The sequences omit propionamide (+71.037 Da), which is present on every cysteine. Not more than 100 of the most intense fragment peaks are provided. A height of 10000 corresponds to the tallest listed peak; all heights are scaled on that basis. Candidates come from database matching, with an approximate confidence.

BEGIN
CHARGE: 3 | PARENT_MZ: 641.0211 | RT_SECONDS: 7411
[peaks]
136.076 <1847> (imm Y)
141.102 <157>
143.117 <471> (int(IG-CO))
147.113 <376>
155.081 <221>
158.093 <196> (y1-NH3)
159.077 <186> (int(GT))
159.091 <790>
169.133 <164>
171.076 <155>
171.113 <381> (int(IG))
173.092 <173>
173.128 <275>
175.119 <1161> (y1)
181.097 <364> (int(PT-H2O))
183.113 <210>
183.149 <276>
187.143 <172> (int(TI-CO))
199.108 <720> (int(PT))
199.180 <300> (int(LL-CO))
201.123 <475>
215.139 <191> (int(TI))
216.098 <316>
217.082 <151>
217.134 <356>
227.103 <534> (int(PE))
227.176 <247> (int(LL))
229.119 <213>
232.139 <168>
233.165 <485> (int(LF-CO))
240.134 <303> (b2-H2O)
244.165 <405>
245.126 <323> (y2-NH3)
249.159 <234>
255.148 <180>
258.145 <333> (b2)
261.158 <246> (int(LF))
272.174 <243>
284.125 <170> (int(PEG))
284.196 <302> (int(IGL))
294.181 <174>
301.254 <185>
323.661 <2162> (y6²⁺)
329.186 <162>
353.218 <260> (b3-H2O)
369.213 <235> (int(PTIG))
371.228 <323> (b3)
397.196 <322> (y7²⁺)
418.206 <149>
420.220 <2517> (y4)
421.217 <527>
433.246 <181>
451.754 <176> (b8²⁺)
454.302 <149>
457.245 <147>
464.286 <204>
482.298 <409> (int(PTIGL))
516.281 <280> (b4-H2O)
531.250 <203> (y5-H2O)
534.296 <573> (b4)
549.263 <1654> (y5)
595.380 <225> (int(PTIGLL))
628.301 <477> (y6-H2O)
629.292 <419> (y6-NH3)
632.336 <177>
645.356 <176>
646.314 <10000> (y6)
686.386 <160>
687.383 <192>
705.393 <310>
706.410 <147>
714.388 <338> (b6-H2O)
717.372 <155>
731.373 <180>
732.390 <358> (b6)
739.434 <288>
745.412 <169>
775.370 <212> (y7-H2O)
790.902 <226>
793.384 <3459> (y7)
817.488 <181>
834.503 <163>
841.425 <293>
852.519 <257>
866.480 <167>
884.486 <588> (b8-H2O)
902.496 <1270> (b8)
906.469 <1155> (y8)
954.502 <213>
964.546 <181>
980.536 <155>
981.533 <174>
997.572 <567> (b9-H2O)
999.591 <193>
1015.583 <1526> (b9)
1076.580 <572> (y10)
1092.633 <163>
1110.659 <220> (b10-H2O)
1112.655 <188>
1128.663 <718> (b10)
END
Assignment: EKLYPTIGLLFPEGTSR
Conf.: 99%
Elemental formula: C89H141N21O26 | Mass error: +3.0 ppm | From protein: V-type proton ATPase subunit (PANT1444_LOCUS169, A0A7S0DV04) | Residues: 243-259 | Observed mass: 1920.041 Da | Order not fixed by the main ion series: E1-K2, P5-T6, G14-S16

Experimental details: Recorded for this sample: method: Q Exactive HF. The peptides come from proteins digested with trypsin. Precursors were fragmented using HCD.